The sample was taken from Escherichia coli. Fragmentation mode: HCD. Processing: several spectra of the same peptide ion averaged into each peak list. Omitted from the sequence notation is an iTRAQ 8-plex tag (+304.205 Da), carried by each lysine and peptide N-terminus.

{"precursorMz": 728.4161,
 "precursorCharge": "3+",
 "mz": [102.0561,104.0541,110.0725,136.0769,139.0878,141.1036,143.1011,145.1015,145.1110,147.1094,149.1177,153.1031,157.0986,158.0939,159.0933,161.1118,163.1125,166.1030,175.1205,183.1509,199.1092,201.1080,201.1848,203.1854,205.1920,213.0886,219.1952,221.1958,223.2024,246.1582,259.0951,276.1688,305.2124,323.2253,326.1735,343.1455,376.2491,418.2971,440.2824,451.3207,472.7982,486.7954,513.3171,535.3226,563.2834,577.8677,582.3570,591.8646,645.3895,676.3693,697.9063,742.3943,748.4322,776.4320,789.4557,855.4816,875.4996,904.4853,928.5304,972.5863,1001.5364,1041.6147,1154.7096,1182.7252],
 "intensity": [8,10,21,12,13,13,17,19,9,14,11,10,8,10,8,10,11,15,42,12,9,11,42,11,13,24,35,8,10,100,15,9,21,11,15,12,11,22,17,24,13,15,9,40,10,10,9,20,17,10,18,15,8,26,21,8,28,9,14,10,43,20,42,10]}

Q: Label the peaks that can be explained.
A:
246.1582 → y2
1001.5364 → y9
175.1205 → y1
535.3226 → b7(2+)
789.4557 → y7
305.2124 → whole tag
591.8646 → b8(2+)
697.9063 → b10(2+)
326.1735 → int. IPD
486.7954 → b6(2+)
376.2491 → b1
563.2834 → y5
1182.7252 → b8
676.3693 → y6
158.0939 → y1-NH3
972.5863 → b6
904.4853 → y8
102.0561 → immonium E

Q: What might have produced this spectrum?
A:
1. AERPTLPIPDLLTTDAR, probability 99%

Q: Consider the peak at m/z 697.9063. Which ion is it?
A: m/z 697.9063 is due to b10(2+), that is, the first 10 residues (AERPTLPIPD), charge 2+.